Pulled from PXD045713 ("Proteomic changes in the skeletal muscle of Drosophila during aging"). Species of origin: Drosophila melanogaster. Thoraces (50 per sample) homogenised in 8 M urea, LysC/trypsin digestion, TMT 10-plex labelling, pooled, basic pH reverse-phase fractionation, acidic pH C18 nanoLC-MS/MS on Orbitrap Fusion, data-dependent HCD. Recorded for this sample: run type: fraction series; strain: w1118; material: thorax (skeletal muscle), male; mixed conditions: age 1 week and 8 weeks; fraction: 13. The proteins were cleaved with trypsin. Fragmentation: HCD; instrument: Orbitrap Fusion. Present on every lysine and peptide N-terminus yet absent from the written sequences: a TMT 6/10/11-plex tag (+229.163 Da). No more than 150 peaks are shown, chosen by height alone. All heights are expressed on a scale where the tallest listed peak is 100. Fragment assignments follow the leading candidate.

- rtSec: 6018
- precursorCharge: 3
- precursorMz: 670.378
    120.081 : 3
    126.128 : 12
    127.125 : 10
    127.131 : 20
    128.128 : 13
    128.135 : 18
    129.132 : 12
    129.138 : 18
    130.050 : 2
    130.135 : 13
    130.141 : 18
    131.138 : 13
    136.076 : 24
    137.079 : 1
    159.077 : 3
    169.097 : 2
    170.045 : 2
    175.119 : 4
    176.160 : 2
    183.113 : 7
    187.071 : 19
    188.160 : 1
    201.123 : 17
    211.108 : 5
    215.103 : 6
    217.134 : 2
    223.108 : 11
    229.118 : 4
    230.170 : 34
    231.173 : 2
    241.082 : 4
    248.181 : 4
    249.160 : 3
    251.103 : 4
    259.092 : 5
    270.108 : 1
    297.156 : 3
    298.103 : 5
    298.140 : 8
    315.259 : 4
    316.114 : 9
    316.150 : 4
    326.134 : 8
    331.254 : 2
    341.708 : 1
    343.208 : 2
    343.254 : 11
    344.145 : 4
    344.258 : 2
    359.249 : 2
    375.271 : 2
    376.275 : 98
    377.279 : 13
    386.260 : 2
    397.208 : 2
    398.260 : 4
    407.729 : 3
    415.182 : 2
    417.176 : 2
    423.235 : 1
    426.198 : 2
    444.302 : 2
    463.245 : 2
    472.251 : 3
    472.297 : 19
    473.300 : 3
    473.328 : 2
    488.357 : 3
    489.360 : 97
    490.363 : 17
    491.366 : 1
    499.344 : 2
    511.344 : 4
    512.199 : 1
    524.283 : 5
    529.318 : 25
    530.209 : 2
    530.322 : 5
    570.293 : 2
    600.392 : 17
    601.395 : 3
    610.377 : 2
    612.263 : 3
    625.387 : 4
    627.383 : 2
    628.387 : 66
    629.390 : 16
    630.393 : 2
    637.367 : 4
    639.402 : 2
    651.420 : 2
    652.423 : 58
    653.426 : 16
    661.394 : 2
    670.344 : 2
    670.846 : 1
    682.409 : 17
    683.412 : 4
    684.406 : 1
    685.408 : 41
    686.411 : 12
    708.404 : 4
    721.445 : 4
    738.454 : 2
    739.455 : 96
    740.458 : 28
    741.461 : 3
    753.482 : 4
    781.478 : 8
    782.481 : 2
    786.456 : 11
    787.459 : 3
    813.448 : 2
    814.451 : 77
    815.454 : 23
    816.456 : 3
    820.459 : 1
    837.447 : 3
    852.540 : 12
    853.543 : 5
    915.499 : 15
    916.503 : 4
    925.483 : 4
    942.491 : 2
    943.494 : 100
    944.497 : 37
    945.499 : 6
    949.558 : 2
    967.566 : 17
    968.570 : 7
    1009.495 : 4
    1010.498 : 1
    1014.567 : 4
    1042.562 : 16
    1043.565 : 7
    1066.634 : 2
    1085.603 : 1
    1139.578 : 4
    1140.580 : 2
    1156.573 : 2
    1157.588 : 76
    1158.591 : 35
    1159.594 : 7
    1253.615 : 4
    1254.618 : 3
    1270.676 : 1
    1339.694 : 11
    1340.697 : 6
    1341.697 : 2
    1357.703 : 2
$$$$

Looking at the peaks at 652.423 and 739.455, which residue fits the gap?
Difference 87.032, in line with serine (S) (residue mass 87.032).

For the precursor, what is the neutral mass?
M = (m/z − 1.00728) × 3 = 2008.112 Da.

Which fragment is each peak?
376.275: y1
489.360: y2
652.423: y3
739.455: y4
852.540: y5
967.566: y6
1066.634: y7
343.254: b1
472.297: b2
529.318: b3
628.387: b4
685.408: b5
814.451: b6
943.494: b7
1042.562: b8
1157.588: b9
1270.676: b10
1357.703: b11
359.249: y1-NH3
721.445: y4-H2O
949.558: y6-H2O
610.377: b4-H2O
925.483: b7-H2O
1139.578: b9-H2O
1339.694: b11-H2O
315.259: a1
444.302: a2
600.392: a4
786.456: a6
915.499: a7
1014.567: a8
159.077: int. EG-CO
183.113: int. IS-H2O
187.071: int. EG
201.123: int. IS
211.108: int. EV-H2O
215.103: int. VD
223.108: int. SY-CO
229.118: int. EV
241.082: int. EE-H2O
251.103: int. SY
259.092: int. EE
298.103: int. GEE-H2O
298.140: int. DIS-H2O
316.114: int. GEE
316.150: int. DIS
326.134: int. EVD-H2O
344.145: int. EVD
415.182: int. VGEE
136.076: immonium Y
230.170: cleaved tag
126.128: reporter
127.125: reporter
127.131: reporter
128.128: reporter
128.135: reporter
129.132: reporter
129.138: reporter
130.135: reporter
130.141: reporter
131.138: reporter
137.079: immonium Y 13C
231.173: cleaved tag 13C
344.258: b1 13C
377.279: y1 13C
473.300: b2 13C
490.363: y2 13C
491.366: y2 13C2
530.322: b3 13C
601.395: a4 13C
629.390: b4 13C
630.393: b4 13C2
653.426: y3 13C
686.411: b5 13C
740.458: y4 13C
741.461: y4 13C2
787.459: a6 13C
815.454: b6 13C
816.456: b6 13C2
853.543: y5 13C
916.503: a7 13C
944.497: b7 13C
945.499: b7 13C2
968.570: y6 13C
1043.565: b8 13C
1140.580: b9-H2O 13C
1158.591: b9 13C
1159.594: b9 13C2
1340.697: b11-H2O 13C
1341.697: b11-H2O 13C2

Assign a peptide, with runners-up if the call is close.
1) LEGVGEEVDISYLK | 99%

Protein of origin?
LD23875p (Dmel\CG10565, Q9VP77), residues 52 to 65.

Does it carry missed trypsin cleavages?
It has none.

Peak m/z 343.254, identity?
The signal at m/z 343.254 is annotated b1: the first residue (L), charge 1+.